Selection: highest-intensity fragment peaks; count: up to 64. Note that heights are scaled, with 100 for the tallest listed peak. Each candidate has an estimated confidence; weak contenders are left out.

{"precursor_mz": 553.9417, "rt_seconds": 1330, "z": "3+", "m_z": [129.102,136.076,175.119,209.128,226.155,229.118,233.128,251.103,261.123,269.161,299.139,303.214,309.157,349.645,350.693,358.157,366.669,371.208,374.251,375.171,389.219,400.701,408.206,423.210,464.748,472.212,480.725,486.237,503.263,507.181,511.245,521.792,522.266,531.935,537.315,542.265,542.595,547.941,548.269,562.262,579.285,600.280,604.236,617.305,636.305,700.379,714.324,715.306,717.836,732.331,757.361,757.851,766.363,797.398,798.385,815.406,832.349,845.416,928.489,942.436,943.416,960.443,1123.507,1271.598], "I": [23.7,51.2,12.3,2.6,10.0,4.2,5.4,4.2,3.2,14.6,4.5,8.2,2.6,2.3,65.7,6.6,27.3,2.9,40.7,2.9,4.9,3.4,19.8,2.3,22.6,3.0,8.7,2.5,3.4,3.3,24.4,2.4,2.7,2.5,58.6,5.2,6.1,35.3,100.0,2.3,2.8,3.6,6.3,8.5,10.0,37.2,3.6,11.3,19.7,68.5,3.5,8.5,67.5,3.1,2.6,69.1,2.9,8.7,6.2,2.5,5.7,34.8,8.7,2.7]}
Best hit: KPYNNDIDYYAKR, 99%
Modifications: none
Formula: C75H110N20O23
Calculated mass: 1658.8053 Da
Precursor mass error: -1.2 ppm
Explained intensity: 94%
Measured neutral mass: 1658.803 Da
Residues the ladder does not order: none
Explained peaks:
ion	m/z
imm. Y	136.076
y1	175.119
b2-NH3	209.128
b2	226.155
internal-DI	229.118
internal-PY-CO	233.128
internal-PY	261.123
y4^2+	269.161
y2	303.214
b5^2+	309.157
y5^2+	350.693
b6-NH3^2+	358.157
b6^2+	366.669
b3-H2O	371.208
y3	374.251
b3	389.219
y6^2+	408.206
b7^2+	423.210
y7^2+	464.748
b8-NH3^2+	472.212
b8^2+	480.725
b4-NH3	486.237
b4	503.263
internal-YNND	507.181
y12^3+	511.245
y8^2+	522.266
y4	537.315
prec-H2O^3+	547.941
prec-NH3^3+	548.269
b9^2+	562.262
y9^2+	579.285
b5-NH3	600.280
internal-PYNND	604.236
b5	617.305
y10^2+	636.305
y5	700.379
b6-H2O	714.324
b6-NH3	715.306
y11^2+	717.836
b6	732.331
y12-H2O^2+	757.361
y12-NH3^2+	757.851
y12^2+	766.363
y6-H2O	797.398
y6-NH3	798.385
y6	815.406
b7	845.416
y7	928.489
b8-H2O	942.436
b8-NH3	943.416
b8	960.443
b9	1123.507
y10	1271.598

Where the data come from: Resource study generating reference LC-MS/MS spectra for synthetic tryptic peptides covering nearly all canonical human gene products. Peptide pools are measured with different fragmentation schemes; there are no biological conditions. Recorded for this sample: run type: standard. The data were collected using HCD fragmentation. Material: synthetic peptides.